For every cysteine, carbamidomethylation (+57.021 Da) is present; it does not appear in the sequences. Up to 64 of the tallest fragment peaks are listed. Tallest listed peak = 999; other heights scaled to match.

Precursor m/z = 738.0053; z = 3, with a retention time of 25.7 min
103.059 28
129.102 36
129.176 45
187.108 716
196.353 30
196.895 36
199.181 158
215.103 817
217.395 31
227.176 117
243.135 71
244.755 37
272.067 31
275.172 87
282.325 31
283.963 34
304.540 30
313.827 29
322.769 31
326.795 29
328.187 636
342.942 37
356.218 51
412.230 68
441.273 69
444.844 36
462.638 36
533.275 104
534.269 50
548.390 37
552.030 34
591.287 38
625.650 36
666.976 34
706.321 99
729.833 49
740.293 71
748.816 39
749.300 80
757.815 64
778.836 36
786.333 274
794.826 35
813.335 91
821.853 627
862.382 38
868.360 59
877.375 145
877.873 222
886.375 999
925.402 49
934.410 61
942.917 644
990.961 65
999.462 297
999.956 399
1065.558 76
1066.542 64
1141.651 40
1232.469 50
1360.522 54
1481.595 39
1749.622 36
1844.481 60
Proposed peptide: DVLLEACCADGHRMATHQK (0.99)
Modifications: only the fixed ones; Precursor error: -1.9 ppm; Organism: Homo sapiens; Observed mass: 2210.994 Da
Fragment ions:
103.059 28 unknown
129.102 36 y1-H2O+
129.176 45 unknown
187.108 716 a2+
196.353 30 unknown
196.895 36 unknown
199.181 158 int(LL-CO)
215.103 817 b2+
217.395 31 unknown
227.176 117 int(LL)
243.135 71 int(LE)
244.755 37 unknown
272.067 31 unknown
275.172 87 y2+
282.325 31 unknown
283.963 34 unknown
304.540 30 unknown
313.827 29 unknown
322.769 31 unknown
326.795 29 unknown
328.187 636 b3+
342.942 37 unknown
356.218 51 int(LLE)
412.230 68 y3+
441.273 69 b4+
444.844 36 unknown
462.638 36 unknown
533.275 104 y9++
534.269 50 unknown
548.390 37 unknown
552.030 34 unknown
591.287 38 unknown
625.650 36 unknown
666.976 34 unknown
706.321 99 y12++
729.833 49 unknown
740.293 71 unknown
748.816 39 unknown
749.300 80 unknown
757.815 64 unknown
778.836 36 unknown
786.333 274 y13++
794.826 35 unknown
813.335 91 y14-NH3++
821.853 627 y14++
862.382 38 unknown
868.360 59 unknown
877.375 145 y15-H2O++
877.873 222 y15-H2O++ isotope
886.375 999 y15++
925.402 49 unknown
934.410 61 y16-NH3++
942.917 644 y16++
990.961 65 unknown
999.462 297 y17++
999.956 399 y17++ isotope
1065.558 76 unknown
1066.542 64 unknown
1141.651 40 unknown
1232.469 50 unknown
1360.522 54 unknown
1481.595 39 unknown
1749.622 36 unknown
1844.481 60 unknown

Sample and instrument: The sample was prepared from Homo sapiens. The fragments were produced by HCD.